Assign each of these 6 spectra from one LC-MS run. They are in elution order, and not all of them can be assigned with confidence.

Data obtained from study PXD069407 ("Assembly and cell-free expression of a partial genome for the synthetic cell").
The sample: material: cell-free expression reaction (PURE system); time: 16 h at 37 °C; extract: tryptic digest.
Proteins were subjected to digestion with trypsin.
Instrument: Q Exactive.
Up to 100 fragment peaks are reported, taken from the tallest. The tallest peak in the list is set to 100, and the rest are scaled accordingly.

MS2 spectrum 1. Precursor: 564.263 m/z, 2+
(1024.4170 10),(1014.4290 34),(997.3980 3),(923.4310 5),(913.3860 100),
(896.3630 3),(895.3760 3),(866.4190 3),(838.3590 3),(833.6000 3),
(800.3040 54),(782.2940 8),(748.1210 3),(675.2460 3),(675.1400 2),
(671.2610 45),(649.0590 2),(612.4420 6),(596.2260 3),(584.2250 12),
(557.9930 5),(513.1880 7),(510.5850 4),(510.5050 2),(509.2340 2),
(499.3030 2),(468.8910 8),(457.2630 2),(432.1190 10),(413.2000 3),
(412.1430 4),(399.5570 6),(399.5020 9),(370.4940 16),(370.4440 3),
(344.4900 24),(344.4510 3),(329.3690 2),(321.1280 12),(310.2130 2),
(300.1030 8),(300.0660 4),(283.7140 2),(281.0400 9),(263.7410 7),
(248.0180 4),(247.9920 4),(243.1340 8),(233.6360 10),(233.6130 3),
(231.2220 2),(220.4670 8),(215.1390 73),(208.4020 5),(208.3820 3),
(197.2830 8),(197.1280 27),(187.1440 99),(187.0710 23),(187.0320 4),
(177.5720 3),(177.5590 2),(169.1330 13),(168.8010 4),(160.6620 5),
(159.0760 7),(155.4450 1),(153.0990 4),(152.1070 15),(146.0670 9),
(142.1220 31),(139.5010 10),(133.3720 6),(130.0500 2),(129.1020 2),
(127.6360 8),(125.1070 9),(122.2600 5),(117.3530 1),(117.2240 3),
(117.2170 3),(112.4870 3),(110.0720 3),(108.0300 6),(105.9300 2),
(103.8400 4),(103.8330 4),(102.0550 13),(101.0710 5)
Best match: unidentified
Precursor neutral mass: 1126.511 Da

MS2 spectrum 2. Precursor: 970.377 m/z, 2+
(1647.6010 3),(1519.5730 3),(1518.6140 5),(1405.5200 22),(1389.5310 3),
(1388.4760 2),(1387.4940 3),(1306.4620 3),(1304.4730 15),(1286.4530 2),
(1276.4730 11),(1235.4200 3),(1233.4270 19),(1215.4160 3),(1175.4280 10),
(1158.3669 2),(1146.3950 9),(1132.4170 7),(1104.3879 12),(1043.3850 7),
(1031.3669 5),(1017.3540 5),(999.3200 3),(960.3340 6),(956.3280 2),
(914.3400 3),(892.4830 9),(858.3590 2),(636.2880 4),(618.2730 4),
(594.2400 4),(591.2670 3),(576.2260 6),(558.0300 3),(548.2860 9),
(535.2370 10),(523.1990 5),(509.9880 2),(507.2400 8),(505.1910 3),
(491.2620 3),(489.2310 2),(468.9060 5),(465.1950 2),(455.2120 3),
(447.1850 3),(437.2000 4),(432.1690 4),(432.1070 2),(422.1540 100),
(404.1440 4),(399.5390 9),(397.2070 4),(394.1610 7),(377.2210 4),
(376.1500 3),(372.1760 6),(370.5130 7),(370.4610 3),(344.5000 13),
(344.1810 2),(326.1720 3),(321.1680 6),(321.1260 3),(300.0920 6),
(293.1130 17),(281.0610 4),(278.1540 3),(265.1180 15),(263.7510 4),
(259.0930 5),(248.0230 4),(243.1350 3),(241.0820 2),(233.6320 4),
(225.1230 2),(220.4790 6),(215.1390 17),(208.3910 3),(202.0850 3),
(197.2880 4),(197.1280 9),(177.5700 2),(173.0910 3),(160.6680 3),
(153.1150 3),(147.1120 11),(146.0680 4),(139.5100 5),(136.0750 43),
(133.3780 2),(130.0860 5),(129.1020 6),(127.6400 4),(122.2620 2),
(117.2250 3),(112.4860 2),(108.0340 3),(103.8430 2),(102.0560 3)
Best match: YEEITASCSC(+305.07)GNVMK
P(correct): 0.90
Precursor neutral mass: 1938.739 Da
Assigned peaks: b3 at 422.1540, Y immonium at 136.0750, y11 at 1405.5200, y9 at 1233.4270, IT internal at 215.1390, b2 at 293.1130, y10 at 1304.4730, a2 at 265.1180, y1 at 147.1120, b4 at 535.2370, y8 at 1146.3950, IT-H2O internal at 197.1280, y5 at 548.2860, a4 at 507.2400, a3 at 394.1610, y7 at 1043.3850, EEI internal at 372.1760, y1-H2O at 129.1020, y12 at 1518.6140, EE internal at 259.0930, y1-NH3 at 130.0860, b3-H2O at 404.1440, y3 at 377.2210, b5-H2O at 618.2730, b5 at 636.2880, TA internal at 173.0910, y2 at 278.1540, y9-H2O at 1215.4160, E immonium at 102.0560, y11-H2O at 1387.4940, EI internal at 243.1350, EIT-H2O internal at 326.1720, y4 at 491.2620, y11-NH3 at 1388.4760, EI-H2O internal at 225.1230, EIT internal at 344.1810, y10-H2O at 1286.4530, EE-H2O internal at 241.0820

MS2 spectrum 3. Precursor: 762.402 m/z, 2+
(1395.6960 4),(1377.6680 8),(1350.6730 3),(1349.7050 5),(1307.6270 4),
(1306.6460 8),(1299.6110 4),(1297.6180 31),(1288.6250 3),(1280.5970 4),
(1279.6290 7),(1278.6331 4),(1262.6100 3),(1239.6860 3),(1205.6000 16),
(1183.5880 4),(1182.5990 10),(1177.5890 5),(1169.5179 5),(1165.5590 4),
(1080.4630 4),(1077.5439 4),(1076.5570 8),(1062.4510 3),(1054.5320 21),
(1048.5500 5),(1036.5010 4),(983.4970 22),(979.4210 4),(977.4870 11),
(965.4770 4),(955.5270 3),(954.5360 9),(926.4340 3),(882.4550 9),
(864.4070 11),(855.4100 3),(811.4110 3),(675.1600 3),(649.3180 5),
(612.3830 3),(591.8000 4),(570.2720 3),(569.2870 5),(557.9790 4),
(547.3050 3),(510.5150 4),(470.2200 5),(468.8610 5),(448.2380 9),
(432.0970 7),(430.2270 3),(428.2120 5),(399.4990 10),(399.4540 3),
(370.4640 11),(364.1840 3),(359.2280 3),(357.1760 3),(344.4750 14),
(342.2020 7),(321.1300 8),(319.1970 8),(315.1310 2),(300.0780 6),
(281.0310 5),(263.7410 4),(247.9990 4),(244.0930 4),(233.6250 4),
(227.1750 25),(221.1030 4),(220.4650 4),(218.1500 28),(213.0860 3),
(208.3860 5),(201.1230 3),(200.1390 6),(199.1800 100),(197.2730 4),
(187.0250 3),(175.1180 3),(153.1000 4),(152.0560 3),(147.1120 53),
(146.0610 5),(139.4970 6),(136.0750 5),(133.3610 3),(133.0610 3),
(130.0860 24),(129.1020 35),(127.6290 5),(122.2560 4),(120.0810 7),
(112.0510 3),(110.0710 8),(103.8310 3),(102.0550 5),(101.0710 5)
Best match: LIDQATAEIVETAK with a sodium ion in place of a proton (+21.982 Da); the site is not settled
P(correct): 0.90
Precursor neutral mass: 1522.789 Da
Assigned peaks: a2 at 199.1800, y1 at 147.1120, y1-H2O at 129.1020, y12 at 1297.6180, y2 at 218.1500, b2 at 227.1750, y1-NH3 at 130.0860, y9 at 983.4970, y10 at 1054.5320, b11 at 1205.6000, b9 at 977.4870, b8 at 864.4070, y11 at 1182.5990, y4 at 448.2380, y8 at 882.4550, b10 at 1076.5570, b13 at 1377.6680, b12 at 1306.6460, y3 at 319.1970, b3 at 342.2020, y2-H2O at 200.1390, E immonium at 102.0550, y12^2+ at 649.3180, Q immonium at 101.0710, IDQA internal at 428.2120, y12-NH3 at 1280.5970, DQ internal at 244.0930, y11^2+ at 591.8000, y11-NH3 at 1165.5590, y9-H2O at 965.4770, y5 at 547.3050, y7 at 811.4110, y4-H2O at 430.2270, E(+21.98)IV internal at 364.1840, IDQ internal at 357.1760, b12-H2O at 1288.6250, y2-NH3 at 201.1230, DQA internal at 315.1310

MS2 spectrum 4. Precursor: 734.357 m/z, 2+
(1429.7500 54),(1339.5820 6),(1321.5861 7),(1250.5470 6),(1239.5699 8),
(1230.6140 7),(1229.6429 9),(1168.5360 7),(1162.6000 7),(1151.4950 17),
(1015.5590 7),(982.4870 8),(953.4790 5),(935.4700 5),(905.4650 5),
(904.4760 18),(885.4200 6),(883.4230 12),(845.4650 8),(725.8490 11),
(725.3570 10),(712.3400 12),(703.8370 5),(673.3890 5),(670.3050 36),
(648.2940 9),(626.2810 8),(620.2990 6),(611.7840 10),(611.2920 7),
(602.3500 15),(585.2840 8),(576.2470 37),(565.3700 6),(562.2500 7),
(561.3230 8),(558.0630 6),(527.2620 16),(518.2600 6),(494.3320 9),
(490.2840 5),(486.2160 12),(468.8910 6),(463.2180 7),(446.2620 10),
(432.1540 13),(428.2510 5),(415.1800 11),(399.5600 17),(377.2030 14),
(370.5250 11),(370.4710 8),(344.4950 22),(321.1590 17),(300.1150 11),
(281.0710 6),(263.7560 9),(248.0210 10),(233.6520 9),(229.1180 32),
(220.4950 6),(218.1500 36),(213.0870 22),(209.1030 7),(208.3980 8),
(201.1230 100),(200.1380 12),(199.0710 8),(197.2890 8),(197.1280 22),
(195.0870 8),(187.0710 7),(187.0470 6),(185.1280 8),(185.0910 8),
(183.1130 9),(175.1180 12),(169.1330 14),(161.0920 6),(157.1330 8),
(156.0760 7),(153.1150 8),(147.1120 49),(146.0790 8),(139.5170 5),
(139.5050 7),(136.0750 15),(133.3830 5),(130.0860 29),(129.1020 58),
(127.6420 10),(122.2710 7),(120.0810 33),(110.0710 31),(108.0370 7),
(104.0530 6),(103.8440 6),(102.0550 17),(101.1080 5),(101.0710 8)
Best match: unidentified
Precursor neutral mass: 1466.699 Da

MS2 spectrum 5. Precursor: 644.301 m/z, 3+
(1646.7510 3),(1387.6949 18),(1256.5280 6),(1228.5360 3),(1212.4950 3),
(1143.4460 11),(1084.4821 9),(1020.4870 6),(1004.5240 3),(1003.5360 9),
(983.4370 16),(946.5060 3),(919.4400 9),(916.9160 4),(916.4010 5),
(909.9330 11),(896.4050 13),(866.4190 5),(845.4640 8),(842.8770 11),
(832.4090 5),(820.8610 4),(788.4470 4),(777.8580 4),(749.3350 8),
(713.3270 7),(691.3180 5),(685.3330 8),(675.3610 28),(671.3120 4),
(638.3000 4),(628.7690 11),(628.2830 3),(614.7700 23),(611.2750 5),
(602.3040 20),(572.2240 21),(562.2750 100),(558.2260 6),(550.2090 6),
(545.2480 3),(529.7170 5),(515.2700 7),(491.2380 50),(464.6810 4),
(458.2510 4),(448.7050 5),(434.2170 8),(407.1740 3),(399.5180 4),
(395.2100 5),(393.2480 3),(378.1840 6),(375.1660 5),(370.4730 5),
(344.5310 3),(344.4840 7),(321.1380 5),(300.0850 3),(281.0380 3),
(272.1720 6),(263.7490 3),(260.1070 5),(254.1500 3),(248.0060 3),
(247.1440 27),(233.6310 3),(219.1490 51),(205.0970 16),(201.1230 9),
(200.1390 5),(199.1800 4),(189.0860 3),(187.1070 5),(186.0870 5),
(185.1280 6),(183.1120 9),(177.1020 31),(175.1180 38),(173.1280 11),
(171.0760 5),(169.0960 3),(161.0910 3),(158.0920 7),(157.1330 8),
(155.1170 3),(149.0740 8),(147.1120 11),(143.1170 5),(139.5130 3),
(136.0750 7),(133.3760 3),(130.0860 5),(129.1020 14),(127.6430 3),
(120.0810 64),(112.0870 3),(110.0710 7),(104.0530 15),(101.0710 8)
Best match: VFMQPASEGTGIIAGGAMR, carrying a calcium ion in place of two protons (+37.947 Da) at an undetermined site
P(correct): 0.90
Precursor neutral mass: 1929.881 Da
Assigned peaks: y6 at 562.2750, F immonium at 120.0810, a2 at 219.1490, y5 at 491.2380, y1 at 175.1180, y7 at 675.3610, b2 at 247.1440, M immonium at 104.0530, b11 at 1143.4460, y17^2+ at 842.8770, y11 at 1003.5360, Q immonium at 101.0710, IA-CO internal at 157.1330, y4 at 434.2170, y9 at 845.4640, y15^2+ at 713.3270, y1-NH3 at 158.0920, IA internal at 185.1280, b12 at 1256.5280, b3 at 378.1840, y18^2+ at 916.4010, MQ internal at 260.1070, y18^3+ at 611.2750, AGG internal at 186.0870, precursor-H2O^3+ at 638.3000, y8 at 788.4470, y6-NH3 at 545.2480, a12 at 1228.5360, R-NH3 immonium at 112.0870, FMQ internal at 407.1740, y10 at 946.5060, PA internal at 169.0960

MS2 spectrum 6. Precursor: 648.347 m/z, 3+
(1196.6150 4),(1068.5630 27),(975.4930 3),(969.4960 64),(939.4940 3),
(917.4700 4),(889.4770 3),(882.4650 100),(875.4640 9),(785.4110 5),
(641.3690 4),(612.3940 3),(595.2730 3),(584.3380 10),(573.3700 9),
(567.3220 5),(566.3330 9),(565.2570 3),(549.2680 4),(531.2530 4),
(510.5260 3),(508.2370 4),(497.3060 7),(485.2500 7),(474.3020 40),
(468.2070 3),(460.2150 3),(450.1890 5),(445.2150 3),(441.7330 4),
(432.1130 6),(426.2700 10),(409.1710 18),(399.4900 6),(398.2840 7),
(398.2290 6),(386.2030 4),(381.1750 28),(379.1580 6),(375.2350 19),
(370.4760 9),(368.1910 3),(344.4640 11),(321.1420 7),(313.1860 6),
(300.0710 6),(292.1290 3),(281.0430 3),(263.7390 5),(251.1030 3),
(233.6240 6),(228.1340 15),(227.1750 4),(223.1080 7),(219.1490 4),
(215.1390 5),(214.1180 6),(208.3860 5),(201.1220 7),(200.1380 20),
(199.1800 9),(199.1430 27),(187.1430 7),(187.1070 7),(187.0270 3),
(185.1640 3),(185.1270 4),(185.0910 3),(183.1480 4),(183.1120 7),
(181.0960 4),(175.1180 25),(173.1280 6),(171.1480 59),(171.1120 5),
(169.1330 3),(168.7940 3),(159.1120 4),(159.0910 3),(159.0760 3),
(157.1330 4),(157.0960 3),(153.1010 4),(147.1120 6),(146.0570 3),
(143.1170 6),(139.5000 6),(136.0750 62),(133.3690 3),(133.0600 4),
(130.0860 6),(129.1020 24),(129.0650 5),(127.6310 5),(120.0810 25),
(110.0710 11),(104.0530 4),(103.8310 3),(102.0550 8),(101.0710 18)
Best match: VVNIASYQVSPN(-17.03)DVVSIR
P(correct): 0.75
Alternative assignments: something unlisted - 0.25
Precursor neutral mass: 1942.019 Da
Assigned peaks: y8 at 882.4650, y9 at 969.4960, Y immonium at 136.0750, a2 at 171.1480, y4 at 474.3020, VSPN(-17.03) internal at 381.1750, y10 at 1068.5630, b2 at 199.1430, y1 at 175.1180, NI-CO internal at 200.1380, y3 at 375.2350, Q immonium at 101.0710, PN(-17.03)DV internal at 409.1710, NI internal at 228.1340, b6 at 584.3380, b4 at 426.2700, y5 at 573.3700, b6-H2O at 566.3330, b8 at 875.4640, b5 at 497.3060, SI-H2O internal at 183.1120, y9^2+ at 485.2500, VS internal at 187.1070, SY-CO internal at 223.1080, SI internal at 201.1220, b3 at 313.1860, VN internal at 214.1180, SI-CO internal at 173.1280, SYQ internal at 379.1580, y7 at 785.4110, IA internal at 185.1270, PN(-17.03)DVV internal at 508.2370, y11 at 1196.6150, IA-CO internal at 157.1330, VS-CO internal at 159.1120, y8^2+ at 441.7330, NIAS internal at 386.2030, SP-CO internal at 157.0960, AS internal at 159.0760, PN(-17.03)DVVS internal at 595.2730, SP internal at 185.0910, YQ internal at 292.1290, SY internal at 251.1030